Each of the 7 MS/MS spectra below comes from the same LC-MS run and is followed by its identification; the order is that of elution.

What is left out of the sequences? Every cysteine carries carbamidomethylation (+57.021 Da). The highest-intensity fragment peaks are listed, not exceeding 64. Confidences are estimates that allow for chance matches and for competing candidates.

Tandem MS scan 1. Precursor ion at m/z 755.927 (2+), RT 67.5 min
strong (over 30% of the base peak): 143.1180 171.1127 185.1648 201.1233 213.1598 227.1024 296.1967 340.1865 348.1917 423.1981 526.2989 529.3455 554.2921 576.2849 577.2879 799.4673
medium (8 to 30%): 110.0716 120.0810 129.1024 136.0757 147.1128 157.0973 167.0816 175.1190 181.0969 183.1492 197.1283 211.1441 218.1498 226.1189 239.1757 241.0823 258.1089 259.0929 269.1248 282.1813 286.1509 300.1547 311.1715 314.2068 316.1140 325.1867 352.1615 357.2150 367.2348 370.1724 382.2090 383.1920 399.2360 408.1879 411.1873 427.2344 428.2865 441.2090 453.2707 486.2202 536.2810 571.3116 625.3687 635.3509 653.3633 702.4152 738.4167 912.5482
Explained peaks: y1 147.1128 | y8 702.4152 | y9 799.4673 | y10 912.5482 | b2 171.1127 | b3 300.1547 | b5 486.2202 | y1-H2O 129.1024 | b4-H2O 411.1873 | a2 143.1180
Possible identities:
  AVEEGILPGGGTALVK | strong, 90%

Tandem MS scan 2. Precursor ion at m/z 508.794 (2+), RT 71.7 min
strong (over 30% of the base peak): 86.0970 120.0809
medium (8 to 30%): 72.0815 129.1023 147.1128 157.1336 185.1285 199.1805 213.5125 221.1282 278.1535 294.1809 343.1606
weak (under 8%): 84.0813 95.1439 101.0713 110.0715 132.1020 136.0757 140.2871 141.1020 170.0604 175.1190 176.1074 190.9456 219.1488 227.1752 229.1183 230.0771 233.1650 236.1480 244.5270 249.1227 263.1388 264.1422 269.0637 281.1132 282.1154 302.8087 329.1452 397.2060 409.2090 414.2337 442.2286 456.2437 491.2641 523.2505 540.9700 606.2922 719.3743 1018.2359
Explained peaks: y1 147.1128 | y2 278.1535 | y4 491.2641 | y5 606.2922 | y6 719.3743 | b2 185.1285 | y1-H2O 129.1023 | a2 157.1336 | internal-IL-CO 199.1805 | internal-IL 227.1752 | internal-LD 229.1183 | internal-DN 230.0771 | internal-DNV 329.1452 | internal-LDN 343.1606 | internal-LDNV 442.2286 | internal-ILDN 456.2437 | imm. V 72.0815 | imm. K-NH3 84.0813 | imm. L/I 86.0970
Possible identities:
  LAILDNVMK | strong, 90%

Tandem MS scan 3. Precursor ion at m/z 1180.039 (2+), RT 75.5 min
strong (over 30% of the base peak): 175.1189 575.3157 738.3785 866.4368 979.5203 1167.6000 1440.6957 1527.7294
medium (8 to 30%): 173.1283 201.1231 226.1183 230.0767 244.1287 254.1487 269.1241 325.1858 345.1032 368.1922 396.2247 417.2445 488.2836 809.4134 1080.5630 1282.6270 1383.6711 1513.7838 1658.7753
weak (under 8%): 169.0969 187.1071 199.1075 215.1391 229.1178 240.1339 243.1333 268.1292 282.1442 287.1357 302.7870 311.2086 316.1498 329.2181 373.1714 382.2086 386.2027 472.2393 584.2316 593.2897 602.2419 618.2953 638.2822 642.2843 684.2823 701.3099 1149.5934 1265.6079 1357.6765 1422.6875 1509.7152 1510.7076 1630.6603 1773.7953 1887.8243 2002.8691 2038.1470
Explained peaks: y1 175.1189 | y3 417.2445 | y4 488.2836 | y5 575.3157 | y6 738.3785 | y7 809.4134 | y8 866.4368 | y9 979.5203 | y10 1080.5630 | y11 1167.6000 | y12 1282.6270 | y13 1383.6711 | y14 1440.6957 | y15 1527.7294 | y16 1658.7753 | y17 1773.7953 | y18 1887.8243 | y19 2002.8691 | b3 244.1287 | b5 472.2393 | b7 701.3099 | y2-NH3 287.1357 | y11-H2O 1149.5934 | y12-NH3 1265.6079 | y14-H2O 1422.6875 | y15-H2O 1509.7152 | y15-NH3 1510.7076 | b3-H2O 226.1183 | b7-NH3 684.2823 | internal-SI-CO 173.1283 | internal-SI 201.1231 | internal-TI 215.1391 | internal-ID 229.1178 | internal-DN 230.0767 | internal-LE 243.1333 | internal-SID 316.1498 | internal-DND 345.1032 | internal-GSID 373.1714
Possible identities:
  VGSIDNDMSGTDSTIGAYSALER | very strong, 99%

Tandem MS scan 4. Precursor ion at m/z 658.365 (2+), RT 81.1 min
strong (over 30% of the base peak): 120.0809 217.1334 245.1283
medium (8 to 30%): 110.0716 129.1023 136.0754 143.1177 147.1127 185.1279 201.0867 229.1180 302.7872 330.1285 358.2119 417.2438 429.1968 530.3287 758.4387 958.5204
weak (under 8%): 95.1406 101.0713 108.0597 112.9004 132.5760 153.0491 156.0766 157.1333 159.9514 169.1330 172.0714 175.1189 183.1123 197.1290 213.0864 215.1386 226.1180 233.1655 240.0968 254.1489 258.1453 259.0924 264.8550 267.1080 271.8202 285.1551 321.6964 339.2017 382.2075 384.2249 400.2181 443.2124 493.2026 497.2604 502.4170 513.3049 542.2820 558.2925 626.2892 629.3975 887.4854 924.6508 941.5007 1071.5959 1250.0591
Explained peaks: y1 147.1127 | y4 417.2438 | y5 530.3287 | y6 629.3975 | y7 758.4387 | y8 887.4854 | y9 958.5204 | y10 1071.5959 | b2 245.1283 | b3 358.2119 | b5 558.2925 | y1-H2O 129.1023 | y4-NH3 400.2181 | y5-NH3 513.3049 | y9-NH3 941.5007 | a2 217.1334 | internal-LA-CO 157.1333 | internal-NG 172.0714 | internal-LA 185.1279 | internal-AE 201.0867 | internal-EV 229.1180 | internal-EE 259.0924 | internal-LNG 285.1551 | internal-AEE 330.1285 | internal-VLNG 384.2249 | internal-AEEV 429.1968 | internal-LAEE 443.2124 | imm. F 120.0809
Possible identities:
  PFLAEEVLNGVK | very strong, 99%

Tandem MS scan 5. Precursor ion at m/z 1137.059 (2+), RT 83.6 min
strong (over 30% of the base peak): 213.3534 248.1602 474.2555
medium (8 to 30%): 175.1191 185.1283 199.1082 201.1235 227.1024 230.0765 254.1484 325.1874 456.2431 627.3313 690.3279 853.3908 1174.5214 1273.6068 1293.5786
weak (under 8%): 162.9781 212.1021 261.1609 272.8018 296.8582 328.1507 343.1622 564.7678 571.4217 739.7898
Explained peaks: y2 248.1602 | y4 474.2555 | y6 690.3279 | y7 853.3908 | y10 1174.5214 | y11 1273.6068 | b2 185.1283 | y4-H2O 456.2431 | internal-PE-CO 199.1082 | internal-PE 227.1024 | internal-ND 230.0765 | internal-PET 328.1507 | internal-IND 343.1622
Possible identities:
  ALINDTTGTLVASYYTDPETK | strong, 90%

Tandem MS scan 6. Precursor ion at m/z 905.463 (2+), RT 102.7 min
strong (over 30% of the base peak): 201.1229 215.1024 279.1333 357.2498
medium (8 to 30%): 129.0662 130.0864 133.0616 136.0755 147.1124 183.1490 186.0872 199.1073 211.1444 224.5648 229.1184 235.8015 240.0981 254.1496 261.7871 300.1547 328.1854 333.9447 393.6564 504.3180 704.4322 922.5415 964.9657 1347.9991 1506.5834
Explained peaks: y1 147.1124 | y3 357.2498 | y4 504.3180 | y6 704.4322 | y8 922.5415 | b2 215.1024 | b3 328.1854 | y1-NH3 130.0864 | internal-PL-CO 183.1490 | internal-SL 201.1229 | internal-PL 211.1444 | internal-DL 229.1184
Possible identities:
  VDLEQSSEFASLFPLK | strong, 90%

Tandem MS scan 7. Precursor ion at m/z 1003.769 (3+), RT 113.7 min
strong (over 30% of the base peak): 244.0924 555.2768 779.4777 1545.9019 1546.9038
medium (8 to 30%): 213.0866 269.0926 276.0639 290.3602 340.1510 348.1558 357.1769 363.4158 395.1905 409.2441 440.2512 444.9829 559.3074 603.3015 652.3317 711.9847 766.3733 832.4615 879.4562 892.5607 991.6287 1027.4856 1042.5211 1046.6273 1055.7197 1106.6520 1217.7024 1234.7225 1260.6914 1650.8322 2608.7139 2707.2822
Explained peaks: y3 409.2441 | y5 652.3317 | y6 766.3733 | y7 879.4562 | y8 1042.5211 | b2 276.0639
Possible identities:
  DCEGGNLCYPTLQDIDDYLNQDYVK isolated at M+1 | strong, 90%

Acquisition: The sample material stems from Saccharomyces cerevisiae. Baker's yeast strains (wild type, RPN4 deletion, and reduced-proteasome PRE1 promoter mutant) were exposed briefly to ethanol. The proteomes were compared to see how the ubiquitin-proteasome system and Rpn4 shape the ethanol stress response. Sample details: medium: YPD. Peptides were generated by digestion with trypsin. Data acquired on Q Exactive HF.